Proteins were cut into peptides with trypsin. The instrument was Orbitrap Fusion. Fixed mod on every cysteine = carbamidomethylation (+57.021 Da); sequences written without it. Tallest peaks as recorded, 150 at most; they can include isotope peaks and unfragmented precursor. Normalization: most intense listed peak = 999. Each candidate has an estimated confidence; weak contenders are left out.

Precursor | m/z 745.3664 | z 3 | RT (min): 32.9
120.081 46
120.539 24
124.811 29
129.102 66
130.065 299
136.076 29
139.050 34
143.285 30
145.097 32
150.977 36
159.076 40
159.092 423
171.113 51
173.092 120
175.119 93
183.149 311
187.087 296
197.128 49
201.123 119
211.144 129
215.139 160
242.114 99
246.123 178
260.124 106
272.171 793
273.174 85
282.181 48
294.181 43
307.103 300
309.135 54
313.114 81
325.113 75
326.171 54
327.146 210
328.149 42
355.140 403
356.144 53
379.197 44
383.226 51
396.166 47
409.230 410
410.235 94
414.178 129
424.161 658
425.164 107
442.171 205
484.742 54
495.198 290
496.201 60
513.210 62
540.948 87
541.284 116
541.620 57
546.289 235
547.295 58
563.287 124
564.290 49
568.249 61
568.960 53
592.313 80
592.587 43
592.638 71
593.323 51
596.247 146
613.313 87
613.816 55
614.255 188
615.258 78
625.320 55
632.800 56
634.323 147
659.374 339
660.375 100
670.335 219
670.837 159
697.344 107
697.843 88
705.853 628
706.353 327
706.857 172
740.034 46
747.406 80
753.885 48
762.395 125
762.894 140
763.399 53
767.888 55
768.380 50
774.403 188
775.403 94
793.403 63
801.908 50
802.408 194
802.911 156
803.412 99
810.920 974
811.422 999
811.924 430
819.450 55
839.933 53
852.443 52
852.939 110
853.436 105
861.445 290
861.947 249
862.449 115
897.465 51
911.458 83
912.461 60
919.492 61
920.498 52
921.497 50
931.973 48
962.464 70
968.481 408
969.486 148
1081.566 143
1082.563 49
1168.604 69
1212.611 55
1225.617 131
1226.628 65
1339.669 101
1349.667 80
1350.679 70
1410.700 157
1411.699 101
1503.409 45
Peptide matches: no reliable match
Observed mass: 2233.077 Da